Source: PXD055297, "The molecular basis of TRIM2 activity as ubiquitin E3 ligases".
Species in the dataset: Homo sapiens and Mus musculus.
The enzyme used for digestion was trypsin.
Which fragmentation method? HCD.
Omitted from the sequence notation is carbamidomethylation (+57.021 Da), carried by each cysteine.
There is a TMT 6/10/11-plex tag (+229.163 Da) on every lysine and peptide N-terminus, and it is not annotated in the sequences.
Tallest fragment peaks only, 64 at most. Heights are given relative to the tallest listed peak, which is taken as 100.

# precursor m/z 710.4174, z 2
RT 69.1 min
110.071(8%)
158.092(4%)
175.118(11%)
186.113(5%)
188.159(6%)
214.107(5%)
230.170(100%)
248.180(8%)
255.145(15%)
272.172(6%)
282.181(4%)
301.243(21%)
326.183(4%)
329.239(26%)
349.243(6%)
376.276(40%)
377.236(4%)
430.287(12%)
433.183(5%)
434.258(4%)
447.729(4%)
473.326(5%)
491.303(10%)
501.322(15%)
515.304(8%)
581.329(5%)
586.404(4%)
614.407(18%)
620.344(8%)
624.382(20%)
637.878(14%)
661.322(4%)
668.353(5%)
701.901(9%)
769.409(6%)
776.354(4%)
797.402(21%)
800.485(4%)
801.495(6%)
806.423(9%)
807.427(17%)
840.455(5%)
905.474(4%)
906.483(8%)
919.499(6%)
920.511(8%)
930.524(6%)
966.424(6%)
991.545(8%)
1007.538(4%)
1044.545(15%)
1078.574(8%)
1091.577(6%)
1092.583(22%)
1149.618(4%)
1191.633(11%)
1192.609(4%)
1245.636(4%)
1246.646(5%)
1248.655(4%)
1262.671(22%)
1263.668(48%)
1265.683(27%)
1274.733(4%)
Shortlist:
* VTALWEDK 99%
Modified residues: only the fixed ones
Monoisotopic mass: 1418.8175 Da
Precursor mass error: +1.9 ppm
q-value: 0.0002
From protein: DNA (cytosine-5)-methyltransferase 1 (Dnmt1, P13864)
Position in protein: 782-789
Neutral mass: 1418.820 Da
Order not shown by the fragments: none
Fragment ions: {"376.276": "y1", "491.303": "y2", "620.344": "y3", "806.423": "y4", "919.499": "y5", "1091.577": "y7", "329.239": "b1", "430.287": "b2", "501.322": "b3", "614.407": "b4", "800.485": "b5", "1044.545": "b7", "301.243": "a1", "473.326": "a3", "701.901": "precursor-NH3++", "230.170": "cleaved tag"}